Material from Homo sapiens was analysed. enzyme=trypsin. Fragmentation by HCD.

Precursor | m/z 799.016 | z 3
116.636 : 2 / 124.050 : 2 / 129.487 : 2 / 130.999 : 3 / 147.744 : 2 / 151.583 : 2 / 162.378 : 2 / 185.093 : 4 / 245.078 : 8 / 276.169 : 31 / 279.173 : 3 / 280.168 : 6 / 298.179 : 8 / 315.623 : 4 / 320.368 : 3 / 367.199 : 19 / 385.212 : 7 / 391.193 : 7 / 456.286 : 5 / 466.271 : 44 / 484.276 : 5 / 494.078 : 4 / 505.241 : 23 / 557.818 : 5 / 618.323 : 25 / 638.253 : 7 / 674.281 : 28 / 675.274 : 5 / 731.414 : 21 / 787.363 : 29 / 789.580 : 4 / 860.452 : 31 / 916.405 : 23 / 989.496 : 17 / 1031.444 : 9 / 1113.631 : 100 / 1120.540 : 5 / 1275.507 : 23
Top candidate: REEGSDIEDEDMEELLNDTR (99%)
Modifications: none
Molecular formula: C94H151N27O44S
Calculated mass: 2394.0129 Da
Explained intensity: 54%
Cleavages seen: 12 of 19
Measured neutral mass: 2394.026 Da
Residues the ladder does not order: R1-D6, E10-D11, T19-R20
Identified fragments:
860.452 y7
276.169 y2
787.363 b7
674.281 b6
618.323 y5
1275.507 b11
916.405 b8
505.241 y4
731.414 y6
989.496 y8
1031.444 b9
245.078 internal ED
391.193 y3
638.253 b11^2
1120.540 y9